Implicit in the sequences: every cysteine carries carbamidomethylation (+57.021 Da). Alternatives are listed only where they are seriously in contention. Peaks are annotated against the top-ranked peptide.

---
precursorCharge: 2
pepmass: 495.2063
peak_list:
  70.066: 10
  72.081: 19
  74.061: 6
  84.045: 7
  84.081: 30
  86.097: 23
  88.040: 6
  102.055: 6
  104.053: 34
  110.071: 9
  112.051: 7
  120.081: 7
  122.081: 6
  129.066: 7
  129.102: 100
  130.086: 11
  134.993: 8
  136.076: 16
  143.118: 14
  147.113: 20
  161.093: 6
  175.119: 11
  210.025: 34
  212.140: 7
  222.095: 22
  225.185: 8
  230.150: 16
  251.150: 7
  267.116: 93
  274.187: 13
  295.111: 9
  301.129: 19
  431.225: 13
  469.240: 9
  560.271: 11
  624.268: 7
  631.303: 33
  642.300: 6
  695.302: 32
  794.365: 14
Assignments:
mz,ion
147.113,y1
624.268,y6
695.302,y7
295.111,b2
129.102,y1-H2O
130.086,y1-NH3
230.150,y2-CH4SO
431.225,y5-CH4SO
560.271,y6-CH4SO
631.303,y7-CH4SO
794.365,y8-CH4SO
267.116,a2
84.045,immonium E-H2O
84.081,immonium K-NH3
102.055,immonium E
104.053,immonium M
136.076,immonium Y
Proposed peptide: MYAESGGM(+15.99)K (good)
Modified residues: oxidation on M8
Elemental formula: C40H64N10O15S2
Calculated mass: 988.3994 Da
Mass error: -1.4 ppm
Bond coverage: 3 of 8
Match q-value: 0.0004
Source protein: Mitochondrial phosphate carrier protein 2 (PIC2, P40035)
Species: Saccharomyces cerevisiae
Measured neutral mass: 988.398 Da

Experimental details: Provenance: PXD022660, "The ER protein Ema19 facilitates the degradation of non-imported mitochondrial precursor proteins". Species in the dataset: Chlamydomonas reinhardtii and Saccharomyces cerevisiae. Sample details: material: cell lysate; medium: full medium with 2% glucose; extract: GFP-Trap co-immunoprecipitation, on-bead tryptic digest. Enzyme used for proteolysis: trypsin. What were the spectra measured on? Q Exactive HF. Fragment m/z values are singly charged equivalents where a charge could be assigned, and as recorded otherwise.